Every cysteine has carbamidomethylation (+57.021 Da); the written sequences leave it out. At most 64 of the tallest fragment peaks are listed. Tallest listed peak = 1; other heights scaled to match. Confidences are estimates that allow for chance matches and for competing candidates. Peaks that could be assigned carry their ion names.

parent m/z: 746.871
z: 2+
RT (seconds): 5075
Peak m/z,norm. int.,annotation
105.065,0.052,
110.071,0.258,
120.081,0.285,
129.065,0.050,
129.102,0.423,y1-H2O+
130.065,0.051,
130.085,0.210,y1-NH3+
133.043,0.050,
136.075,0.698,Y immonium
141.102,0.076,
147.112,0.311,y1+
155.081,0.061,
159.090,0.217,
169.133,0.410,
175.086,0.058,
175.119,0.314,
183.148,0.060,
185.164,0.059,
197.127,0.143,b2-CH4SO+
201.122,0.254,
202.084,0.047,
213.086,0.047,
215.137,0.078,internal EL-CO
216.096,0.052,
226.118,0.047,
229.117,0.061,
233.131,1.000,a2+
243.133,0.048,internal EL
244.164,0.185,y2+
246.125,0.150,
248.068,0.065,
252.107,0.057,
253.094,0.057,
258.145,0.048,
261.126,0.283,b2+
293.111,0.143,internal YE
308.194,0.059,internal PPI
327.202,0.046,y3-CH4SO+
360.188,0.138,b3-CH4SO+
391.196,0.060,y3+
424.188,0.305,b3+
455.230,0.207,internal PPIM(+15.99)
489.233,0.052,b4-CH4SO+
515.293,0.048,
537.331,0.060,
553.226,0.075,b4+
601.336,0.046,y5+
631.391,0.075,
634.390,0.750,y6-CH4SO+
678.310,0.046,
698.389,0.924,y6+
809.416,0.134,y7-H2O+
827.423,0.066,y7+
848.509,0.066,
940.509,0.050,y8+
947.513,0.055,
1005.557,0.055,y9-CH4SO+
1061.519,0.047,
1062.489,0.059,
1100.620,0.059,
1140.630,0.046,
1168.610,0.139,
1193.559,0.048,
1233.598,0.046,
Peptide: M(+15.99)IYELEPPIM(+15.99)PK (0.99)
Formula: C68H109N13O20S2
Explained intensity: 64%
Bonds covered: 9 of 11
Order not fixed by the main ion series: M1-I2, P8-I9

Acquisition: The sample derives from Mytilus edulis. Sample conditions: material: digestive gland mitochondria; extract: phosphoprotein enrichment; treatment: normoxic control. Digest: trypsin. The instrument used was Q Exactive.